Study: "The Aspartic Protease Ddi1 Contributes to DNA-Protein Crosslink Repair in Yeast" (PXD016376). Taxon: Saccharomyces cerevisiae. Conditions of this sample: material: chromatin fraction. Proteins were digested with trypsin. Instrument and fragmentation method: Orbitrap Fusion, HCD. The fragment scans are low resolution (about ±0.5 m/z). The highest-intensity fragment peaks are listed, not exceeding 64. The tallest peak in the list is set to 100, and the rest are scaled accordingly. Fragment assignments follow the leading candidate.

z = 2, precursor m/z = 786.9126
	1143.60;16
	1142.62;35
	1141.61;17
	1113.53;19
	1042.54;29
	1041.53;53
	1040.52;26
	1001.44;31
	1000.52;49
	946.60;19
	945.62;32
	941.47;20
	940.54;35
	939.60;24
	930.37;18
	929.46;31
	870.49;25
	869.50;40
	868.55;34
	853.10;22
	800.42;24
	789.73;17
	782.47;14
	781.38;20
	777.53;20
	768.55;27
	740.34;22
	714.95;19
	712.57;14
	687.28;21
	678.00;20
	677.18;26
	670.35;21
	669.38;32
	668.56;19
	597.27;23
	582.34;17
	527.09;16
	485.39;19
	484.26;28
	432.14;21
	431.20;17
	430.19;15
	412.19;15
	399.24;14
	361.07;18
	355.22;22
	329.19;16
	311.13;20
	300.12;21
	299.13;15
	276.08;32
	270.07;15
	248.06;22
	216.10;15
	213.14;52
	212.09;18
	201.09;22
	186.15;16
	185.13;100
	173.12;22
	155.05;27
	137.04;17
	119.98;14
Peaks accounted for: 155.05 -> y1, 431.20 -> y3, 687.28 -> y5, 800.42 -> y6, 929.46 -> y7, 1000.52 -> y8, 1113.53 -> y9, 213.14 -> b2, 300.12 -> b3, 1142.62 -> b10, 137.04 -> y1-H2O, 669.38 -> y5-H2O, 185.13 -> a2, 432.14 -> a4, 119.98 -> Imm-F, 930.37 -> y7 isotope, 1001.44 -> y8 isotope, 1143.60 -> b10 isotope
First choice: VISC[+57.0215]LAELQQFEK[+8.0142] (0.99)
Modifications: carbamidomethylation on C4 and a heavy SILAC label on K13; Elemental formula: C63[13C]6H113N15[15N]2O22S; Calculated mass: 1571.8109 Da; Bond coverage: 9 of 12; Source protein: Clathrin heavy chain (CHC1, P22137); Order not fixed by the main ion series: V1-I2, F11-E12